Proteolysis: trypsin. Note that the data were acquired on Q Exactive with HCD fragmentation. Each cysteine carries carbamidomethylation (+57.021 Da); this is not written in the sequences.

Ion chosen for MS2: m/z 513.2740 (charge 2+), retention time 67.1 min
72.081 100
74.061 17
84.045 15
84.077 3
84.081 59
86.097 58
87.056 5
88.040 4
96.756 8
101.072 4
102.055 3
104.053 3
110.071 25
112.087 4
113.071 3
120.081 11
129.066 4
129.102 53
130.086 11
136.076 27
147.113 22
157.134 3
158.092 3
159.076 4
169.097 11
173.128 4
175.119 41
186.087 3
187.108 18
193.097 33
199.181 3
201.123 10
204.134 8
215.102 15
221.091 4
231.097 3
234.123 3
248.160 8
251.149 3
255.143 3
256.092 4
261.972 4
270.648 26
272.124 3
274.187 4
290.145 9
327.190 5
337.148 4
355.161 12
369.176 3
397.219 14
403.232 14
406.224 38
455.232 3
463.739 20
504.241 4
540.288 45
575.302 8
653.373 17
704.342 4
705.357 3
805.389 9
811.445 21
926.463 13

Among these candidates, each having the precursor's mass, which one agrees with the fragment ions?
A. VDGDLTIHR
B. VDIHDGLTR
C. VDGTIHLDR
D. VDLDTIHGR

Choice C, VDGTIHLDR. The matched b and y ions number 7 for A, 6 for B, 13 for C and 6 for D.

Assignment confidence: 99%
Peak annotations: V immonium (72.08); T immonium (74.06); L/I immonium (86.10); D immonium (88.04); H immonium (110.07); R-NH3 immonium (112.09); y1-NH3 (158.09); internal GT (159.08); y1 (175.12); a2 (187.11); b2 (215.10); internal IH (251.15); y4++ (270.65); b3 (272.12); y2 (290.15); y5++ (327.19); b4-H2O (355.16); y7-H2O++ (397.22); y3 (403.23); y7++ (406.22); y8++ (463.74); y4 (540.29); y5 (653.37); y7 (811.45); y8 (926.46)